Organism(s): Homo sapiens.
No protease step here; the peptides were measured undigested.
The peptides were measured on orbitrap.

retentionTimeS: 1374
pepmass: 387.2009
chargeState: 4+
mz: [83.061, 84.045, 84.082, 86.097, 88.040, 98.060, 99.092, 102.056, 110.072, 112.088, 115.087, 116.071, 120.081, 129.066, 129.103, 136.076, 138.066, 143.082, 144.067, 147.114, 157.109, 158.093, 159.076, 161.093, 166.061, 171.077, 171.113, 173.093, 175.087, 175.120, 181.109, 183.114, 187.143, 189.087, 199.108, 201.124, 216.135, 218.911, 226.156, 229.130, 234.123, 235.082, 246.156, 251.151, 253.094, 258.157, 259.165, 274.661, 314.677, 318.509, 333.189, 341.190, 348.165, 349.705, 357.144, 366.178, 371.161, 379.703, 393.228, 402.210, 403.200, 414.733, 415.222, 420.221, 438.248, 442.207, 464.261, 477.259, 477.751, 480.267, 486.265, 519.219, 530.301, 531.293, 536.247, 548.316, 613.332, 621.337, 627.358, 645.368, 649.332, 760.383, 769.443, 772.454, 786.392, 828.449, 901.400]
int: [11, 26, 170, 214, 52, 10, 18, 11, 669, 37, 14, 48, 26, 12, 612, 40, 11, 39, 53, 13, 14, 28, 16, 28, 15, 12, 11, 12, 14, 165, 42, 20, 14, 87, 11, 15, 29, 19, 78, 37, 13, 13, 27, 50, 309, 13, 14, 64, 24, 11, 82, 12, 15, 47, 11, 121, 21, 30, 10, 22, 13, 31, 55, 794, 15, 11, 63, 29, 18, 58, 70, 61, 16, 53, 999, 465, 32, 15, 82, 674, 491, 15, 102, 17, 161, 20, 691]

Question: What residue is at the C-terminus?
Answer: R = arginine.

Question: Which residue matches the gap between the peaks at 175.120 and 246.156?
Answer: Taking the difference yields 71.036, in agreement with alanine (A), residue mass 71.037.

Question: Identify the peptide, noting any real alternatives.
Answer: RTYDIHDPKSSAR (0.99)

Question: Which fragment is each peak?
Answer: 84.082 imm K-NH3 | 86.097 imm L/I | 88.040 imm D | 110.072 imm H | 112.088 imm R-NH3 | 136.076 imm Y | 157.109 y1-H2O | 158.093 y1-NH3 | 159.076 SA internal | 175.120 y1 | 216.135 KS internal | 226.156 PK internal | 229.130 y2-NH3 | 246.156 y2 | 251.151 IH internal | 253.094 HD internal | 258.157 b2 | 274.661 y5++ | 314.677 y6-NH3++ | 333.189 y3 | 366.178 DIH internal | 393.228 a3 | 402.210 y4-H2O | 403.200 y4-NH3 | 420.221 y4 | 442.207 b7-H2O++ | 519.219 b4-NH3 | 530.301 y5-H2O | 531.293 y5-NH3 | 536.247 b4 | 548.316 y5 | 621.337 a5 | 627.358 y6-H2O | 645.368 y6 | 649.332 b5 | 786.392 b6

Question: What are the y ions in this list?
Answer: y1, y2, y3, y4, y5 and y6.

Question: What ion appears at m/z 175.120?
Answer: That's y1 at m/z 175.120, in other words the last residue (R), charge 1+.

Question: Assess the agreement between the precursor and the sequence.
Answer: The theoretical value, m/z 387.1997, yields a relative error of +3.2 ppm.

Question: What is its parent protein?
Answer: Protein odr-4 homolog (ODR4, Q5SWX8), residues 150 to 162.